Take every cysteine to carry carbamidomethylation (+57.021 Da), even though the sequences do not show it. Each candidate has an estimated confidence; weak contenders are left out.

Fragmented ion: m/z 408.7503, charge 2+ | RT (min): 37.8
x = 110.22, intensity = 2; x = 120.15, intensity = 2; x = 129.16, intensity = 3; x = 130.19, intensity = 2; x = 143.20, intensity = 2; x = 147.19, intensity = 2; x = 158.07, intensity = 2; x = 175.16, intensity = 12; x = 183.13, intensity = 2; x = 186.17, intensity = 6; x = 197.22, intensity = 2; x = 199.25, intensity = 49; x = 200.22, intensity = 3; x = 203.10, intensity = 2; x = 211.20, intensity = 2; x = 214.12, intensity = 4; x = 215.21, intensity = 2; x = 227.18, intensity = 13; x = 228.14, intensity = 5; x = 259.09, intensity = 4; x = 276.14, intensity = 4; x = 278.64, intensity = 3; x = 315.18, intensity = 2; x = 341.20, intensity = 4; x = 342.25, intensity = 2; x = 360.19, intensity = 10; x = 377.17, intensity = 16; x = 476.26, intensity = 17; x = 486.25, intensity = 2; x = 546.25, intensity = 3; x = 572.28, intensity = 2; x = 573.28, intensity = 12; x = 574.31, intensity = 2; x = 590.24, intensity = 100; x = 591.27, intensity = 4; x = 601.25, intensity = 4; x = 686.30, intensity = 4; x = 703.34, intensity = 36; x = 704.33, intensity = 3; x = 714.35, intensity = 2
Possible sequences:
1) ILNVTTR (very likely)
2) LLNVTTR (long shot)
Mods: none
Intensity explained: 84%
Cleavages seen: 6 of 6
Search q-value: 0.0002
Residues the ladder does not order: none
Peak assignments (best match):
x = 110.22, intensity = 2, ion = ?; x = 120.15, intensity = 2, ion = ?; x = 129.16, intensity = 3, ion = ?; x = 130.19, intensity = 2, ion = ?; x = 143.20, intensity = 2, ion = ?; x = 147.19, intensity = 2, ion = ?; x = 158.07, intensity = 2, ion = y1-NH3; x = 175.16, intensity = 12, ion = y1; x = 183.13, intensity = 2, ion = ?; x = 186.17, intensity = 6, ion = ?; x = 197.22, intensity = 2, ion = ?; x = 199.25, intensity = 49, ion = a2; x = 200.22, intensity = 3, ion = ?; x = 203.10, intensity = 2, ion = ?; x = 211.20, intensity = 2, ion = ?; x = 214.12, intensity = 4, ion = ?; x = 215.21, intensity = 2, ion = ?; x = 227.18, intensity = 13, ion = b2; x = 228.14, intensity = 5, ion = ?; x = 259.09, intensity = 4, ion = y2-NH3; x = 276.14, intensity = 4, ion = y2; x = 278.64, intensity = 3, ion = ?; x = 315.18, intensity = 2, ion = ?; x = 341.20, intensity = 4, ion = b3; x = 342.25, intensity = 2, ion = ?; x = 360.19, intensity = 10, ion = y3-NH3; x = 377.17, intensity = 16, ion = y3; x = 476.26, intensity = 17, ion = y4; x = 486.25, intensity = 2, ion = ?; x = 546.25, intensity = 3, ion = ?; x = 572.28, intensity = 2, ion = y5-H2O; x = 573.28, intensity = 12, ion = y5-NH3; x = 574.31, intensity = 2, ion = y5-NH3 iso1; x = 590.24, intensity = 100, ion = y5; x = 591.27, intensity = 4, ion = y5 iso1; x = 601.25, intensity = 4, ion = ?; x = 686.30, intensity = 4, ion = y6-NH3; x = 703.34, intensity = 36, ion = y6; x = 704.33, intensity = 3, ion = y6 iso1; x = 714.35, intensity = 2, ion = ?

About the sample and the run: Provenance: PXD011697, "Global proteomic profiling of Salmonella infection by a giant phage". Organism of origin: Salmonella phage SPN3US. Experimental condition: material: cells; medium: M9CA medium with glucose. Digestion protease: trypsin. Analysis was carried out on Orbitrap Fusion Lumos. Expect fragment mass errors of up to 0.5 m/z.